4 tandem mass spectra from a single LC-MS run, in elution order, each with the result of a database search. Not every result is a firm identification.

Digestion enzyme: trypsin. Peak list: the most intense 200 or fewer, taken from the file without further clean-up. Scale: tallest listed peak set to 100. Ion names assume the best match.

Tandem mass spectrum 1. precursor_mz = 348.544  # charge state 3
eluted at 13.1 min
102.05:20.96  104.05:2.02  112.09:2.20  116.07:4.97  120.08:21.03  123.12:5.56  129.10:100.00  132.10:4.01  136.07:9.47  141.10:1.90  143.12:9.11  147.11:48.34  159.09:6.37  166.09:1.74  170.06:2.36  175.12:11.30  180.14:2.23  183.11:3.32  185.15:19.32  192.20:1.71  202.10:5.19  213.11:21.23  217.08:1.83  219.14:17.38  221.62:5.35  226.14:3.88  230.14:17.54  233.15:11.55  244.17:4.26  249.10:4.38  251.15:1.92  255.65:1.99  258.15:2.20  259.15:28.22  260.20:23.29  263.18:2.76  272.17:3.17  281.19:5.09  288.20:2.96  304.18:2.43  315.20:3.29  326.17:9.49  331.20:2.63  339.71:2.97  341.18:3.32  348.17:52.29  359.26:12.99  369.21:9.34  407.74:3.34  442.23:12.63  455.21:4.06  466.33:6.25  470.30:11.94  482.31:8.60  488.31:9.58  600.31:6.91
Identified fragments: 147.11 (y1); 260.20 (y2); 359.26 (y3); 180.14 (y3^2); 488.31 (y4); 442.23 (b4); 221.62 (b4^2); 129.10 (y1-H2O); 470.30 (y4-H2O); 213.11 (b4-NH3^2); 326.17 (PDL internal); 341.18 (KPD internal); 455.21 (PDLE internal); 102.05 (imm E)
Hits:
  TKPDLEVLK isolated at M+1, very strong, 99%

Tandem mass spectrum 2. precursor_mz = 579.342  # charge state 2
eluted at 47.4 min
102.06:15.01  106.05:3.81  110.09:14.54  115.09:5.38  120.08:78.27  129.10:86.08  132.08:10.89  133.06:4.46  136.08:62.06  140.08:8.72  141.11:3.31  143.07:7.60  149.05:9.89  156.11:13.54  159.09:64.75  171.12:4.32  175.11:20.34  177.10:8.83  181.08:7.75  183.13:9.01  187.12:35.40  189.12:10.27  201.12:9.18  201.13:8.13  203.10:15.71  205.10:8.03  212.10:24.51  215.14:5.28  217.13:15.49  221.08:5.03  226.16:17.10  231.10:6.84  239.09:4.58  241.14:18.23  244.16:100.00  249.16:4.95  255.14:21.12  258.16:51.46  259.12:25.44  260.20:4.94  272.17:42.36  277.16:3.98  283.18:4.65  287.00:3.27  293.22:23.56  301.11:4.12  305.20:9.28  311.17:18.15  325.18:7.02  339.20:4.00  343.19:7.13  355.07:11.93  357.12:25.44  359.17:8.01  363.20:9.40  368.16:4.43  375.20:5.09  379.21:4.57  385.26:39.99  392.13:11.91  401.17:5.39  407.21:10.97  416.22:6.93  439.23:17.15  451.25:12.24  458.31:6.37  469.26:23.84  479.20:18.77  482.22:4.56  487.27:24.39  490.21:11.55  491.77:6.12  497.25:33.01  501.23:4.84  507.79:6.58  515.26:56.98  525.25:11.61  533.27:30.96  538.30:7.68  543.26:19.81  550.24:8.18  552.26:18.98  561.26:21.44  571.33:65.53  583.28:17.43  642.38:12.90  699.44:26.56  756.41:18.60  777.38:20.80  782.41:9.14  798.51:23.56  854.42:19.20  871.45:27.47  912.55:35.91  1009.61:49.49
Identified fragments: 458.31 (y4); 699.44 (y6); 798.51 (y7); 912.55 (y8); 1009.61 (y9); 359.17 (b3); 129.10 (y1-H2O); 226.16 (y2-H2O); 217.13 (a2); 120.08 (imm F)
Hits:
  FPNVQITLPK isolated at M+1, moderate, 75%
  another sequence or form, very weak, 25%

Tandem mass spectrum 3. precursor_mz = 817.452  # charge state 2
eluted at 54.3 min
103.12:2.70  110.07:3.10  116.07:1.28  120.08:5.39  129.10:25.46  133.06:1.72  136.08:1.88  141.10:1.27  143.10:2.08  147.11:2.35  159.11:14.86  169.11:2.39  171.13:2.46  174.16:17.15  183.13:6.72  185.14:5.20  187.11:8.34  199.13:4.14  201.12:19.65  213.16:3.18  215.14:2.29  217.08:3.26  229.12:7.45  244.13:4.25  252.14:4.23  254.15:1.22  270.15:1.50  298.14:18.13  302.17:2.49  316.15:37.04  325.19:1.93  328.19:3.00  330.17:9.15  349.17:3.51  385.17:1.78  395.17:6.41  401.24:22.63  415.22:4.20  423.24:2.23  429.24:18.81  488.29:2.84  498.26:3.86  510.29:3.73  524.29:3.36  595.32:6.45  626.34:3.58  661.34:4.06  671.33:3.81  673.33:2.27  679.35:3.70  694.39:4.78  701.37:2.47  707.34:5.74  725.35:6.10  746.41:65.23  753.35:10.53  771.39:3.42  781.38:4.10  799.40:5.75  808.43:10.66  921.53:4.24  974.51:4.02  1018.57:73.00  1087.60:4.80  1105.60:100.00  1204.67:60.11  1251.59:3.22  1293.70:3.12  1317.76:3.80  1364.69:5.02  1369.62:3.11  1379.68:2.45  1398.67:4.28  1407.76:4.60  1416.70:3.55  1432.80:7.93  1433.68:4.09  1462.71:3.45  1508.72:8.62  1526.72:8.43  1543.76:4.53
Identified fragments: 423.24 (y3); 595.32 (y5); 694.39 (y6); 808.43 (y7); 1018.57 (y9); 1105.60 (y10); 1204.67 (y11); 1317.76 (y12); 1432.80 (y13); 201.12 (b2); 316.15 (b3); 429.24 (b4); 1087.60 (y10-H2O); 298.14 (b3-H2O); 510.29 (b5-H2O); 1293.70 (b13-H2O); 401.24 (a4); 213.16 (IV internal); 217.08 (TD internal); 229.12 (DI internal); 325.19 (PIN internal); 328.19 (DIV internal); 330.17 (TDI internal); 415.22 (DIVS internal); 120.08 (imm F)
Hits:
  VTDIVSPINVATTFR isolated at M+1, very strong, 99%

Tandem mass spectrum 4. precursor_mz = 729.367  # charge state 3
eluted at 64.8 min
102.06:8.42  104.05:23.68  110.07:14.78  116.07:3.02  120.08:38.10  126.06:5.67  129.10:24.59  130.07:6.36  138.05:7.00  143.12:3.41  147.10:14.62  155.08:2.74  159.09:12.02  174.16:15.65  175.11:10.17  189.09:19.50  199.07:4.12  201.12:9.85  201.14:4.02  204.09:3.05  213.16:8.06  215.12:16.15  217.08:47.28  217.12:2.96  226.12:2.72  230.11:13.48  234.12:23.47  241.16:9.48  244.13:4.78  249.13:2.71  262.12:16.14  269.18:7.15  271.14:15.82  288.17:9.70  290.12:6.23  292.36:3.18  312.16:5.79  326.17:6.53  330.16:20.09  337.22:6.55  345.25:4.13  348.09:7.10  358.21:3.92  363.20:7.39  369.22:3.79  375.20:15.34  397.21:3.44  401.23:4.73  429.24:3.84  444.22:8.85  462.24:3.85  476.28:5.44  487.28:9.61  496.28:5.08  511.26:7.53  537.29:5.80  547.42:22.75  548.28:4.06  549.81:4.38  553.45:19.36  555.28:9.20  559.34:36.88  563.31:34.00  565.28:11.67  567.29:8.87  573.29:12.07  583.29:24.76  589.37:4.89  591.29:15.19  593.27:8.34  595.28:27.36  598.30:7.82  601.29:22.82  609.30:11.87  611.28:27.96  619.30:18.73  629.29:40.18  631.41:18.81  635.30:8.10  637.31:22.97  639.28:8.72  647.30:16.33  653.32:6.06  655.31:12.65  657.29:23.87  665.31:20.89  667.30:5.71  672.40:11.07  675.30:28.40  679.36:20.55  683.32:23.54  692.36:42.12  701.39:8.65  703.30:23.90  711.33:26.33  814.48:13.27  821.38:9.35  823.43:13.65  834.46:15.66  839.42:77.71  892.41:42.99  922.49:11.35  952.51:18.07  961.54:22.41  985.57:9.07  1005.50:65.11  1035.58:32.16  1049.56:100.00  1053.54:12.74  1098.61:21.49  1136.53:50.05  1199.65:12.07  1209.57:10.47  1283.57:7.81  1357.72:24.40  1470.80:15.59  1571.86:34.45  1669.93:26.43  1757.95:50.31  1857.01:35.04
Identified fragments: 363.20 (y3); 476.28 (y4); 563.31 (y5); 692.36 (y6); 839.42 (y7); 952.51 (y8); 1049.56 (y9); 595.28 (b6); 821.38 (b8); 892.41 (b9); 1005.50 (b10); 1136.53 (b11); 567.29 (a6); 244.13 (VSG internal); 312.16 (ESL-H2O internal); 330.16 (ESL internal); 358.21 (PLF internal); 102.06 (imm E); 104.05 (imm M); 110.07 (imm H); 120.08 (imm F)
Hits:
  DVVSGHPEAIMPLFESLSTR isolated at M+1, strong, 90%